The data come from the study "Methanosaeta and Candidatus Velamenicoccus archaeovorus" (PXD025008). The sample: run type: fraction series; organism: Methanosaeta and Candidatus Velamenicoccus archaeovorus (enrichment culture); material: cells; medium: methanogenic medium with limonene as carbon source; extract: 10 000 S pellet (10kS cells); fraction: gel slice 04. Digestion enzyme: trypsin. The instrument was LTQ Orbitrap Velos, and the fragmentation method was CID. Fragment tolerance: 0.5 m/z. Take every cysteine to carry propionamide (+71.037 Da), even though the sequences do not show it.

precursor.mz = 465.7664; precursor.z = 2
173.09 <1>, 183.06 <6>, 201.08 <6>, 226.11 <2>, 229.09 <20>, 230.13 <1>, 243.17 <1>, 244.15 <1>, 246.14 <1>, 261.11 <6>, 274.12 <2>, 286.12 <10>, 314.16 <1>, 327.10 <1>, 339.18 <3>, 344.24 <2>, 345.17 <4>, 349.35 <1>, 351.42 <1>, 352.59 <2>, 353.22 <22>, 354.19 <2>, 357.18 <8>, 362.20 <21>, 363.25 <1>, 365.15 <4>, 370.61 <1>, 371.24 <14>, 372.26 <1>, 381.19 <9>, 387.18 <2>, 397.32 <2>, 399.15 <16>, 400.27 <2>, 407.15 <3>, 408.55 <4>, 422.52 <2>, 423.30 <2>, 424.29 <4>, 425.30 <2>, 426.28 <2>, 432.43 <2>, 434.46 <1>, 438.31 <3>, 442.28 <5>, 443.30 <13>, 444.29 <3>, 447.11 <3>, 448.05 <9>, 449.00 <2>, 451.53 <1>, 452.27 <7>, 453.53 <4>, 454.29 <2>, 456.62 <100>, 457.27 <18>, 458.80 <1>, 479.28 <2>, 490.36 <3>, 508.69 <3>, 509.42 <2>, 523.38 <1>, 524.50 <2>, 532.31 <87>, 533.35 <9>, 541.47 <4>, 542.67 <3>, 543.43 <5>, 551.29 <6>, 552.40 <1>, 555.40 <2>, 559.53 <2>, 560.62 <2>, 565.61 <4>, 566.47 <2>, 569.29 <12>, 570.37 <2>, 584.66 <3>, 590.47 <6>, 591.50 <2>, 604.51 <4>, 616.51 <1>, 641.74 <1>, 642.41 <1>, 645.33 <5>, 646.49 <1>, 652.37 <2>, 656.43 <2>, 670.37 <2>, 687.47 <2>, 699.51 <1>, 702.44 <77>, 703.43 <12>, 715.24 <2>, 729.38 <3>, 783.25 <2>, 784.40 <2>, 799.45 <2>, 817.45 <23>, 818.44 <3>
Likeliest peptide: IDGLAVTNK
Certainty: near certain
Theoretical neutral mass: 929.5182 Da | Error: +0.1 ppm | Matched intensity: 69% | Cleavages seen: 6 of 8
Fragment assignments:
- 456.62: precursor-H2O++
- 532.31: y_5
- 702.44: y_7
- 817.45: y_8
- 362.20: y_3
- 229.09: b_2
- 399.15: b_4
- 371.24: a_4
- 443.30: y_4-H2O
- 569.29: b_6
- 703.43: y_7 13C
- 286.12: b_3
- 533.35: y_5 13C
- 381.19: b_4-H2O
- 452.27: b_5-H2O
- 261.11: y_2
- 201.08: a_2
- 551.29: b_6-H2O
- 645.33: y_6
- 442.28: a_5
- 345.17: y_3-NH3
- 818.44: y_8 13C
- 652.37: b_7-H2O
- 570.37: b_6 13C
- 400.27: b_4 13C
- 552.40: b_6-H2O 13C
- 363.25: y_3 13C
- 646.49: y_6 13C